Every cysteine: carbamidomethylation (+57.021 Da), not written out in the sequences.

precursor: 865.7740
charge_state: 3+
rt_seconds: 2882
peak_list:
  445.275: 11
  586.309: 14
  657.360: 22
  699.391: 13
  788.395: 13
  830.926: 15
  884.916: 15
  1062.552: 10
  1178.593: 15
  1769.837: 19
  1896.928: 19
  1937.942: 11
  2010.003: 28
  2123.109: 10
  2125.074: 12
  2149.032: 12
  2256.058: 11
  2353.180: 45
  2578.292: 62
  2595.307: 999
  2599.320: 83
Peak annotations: 445.275: y4, 586.309: b5, 657.360: y6, 699.391: b6, 788.395: y7, 830.926: b14++, 884.916: y15++, 1178.593: y10, 1896.928: y16, 2010.003: y17, 2123.109: y18, 2353.180: y20, 2595.307: parent
Possible identities:
1. ELTELLKSPENYKDFMPDGLQK (confidence 90%)
PTMs: none; Molecular formula: C116H183N27O38S; Calculated monoisotopic mass: 2594.2938 Da; Precursor mass error: +2.5 ppm; Intensity explained: 85%; Cleavages seen: 10 of 21; Neutral mass: 2594.300 Da; Order taken from the database: E1-L2, T3-E4, S8-Y12, K13-D14, P17-D18, G19-K22

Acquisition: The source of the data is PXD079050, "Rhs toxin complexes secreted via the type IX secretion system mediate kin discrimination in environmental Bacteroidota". Sample origin: Chryseobacterium nematophagum. Sample details: material: culture supernatant (secreted proteins); time: overnight culture; extract: TCA precipitation. The protease used was trypsin. Acquisition was done on timsTOF HT.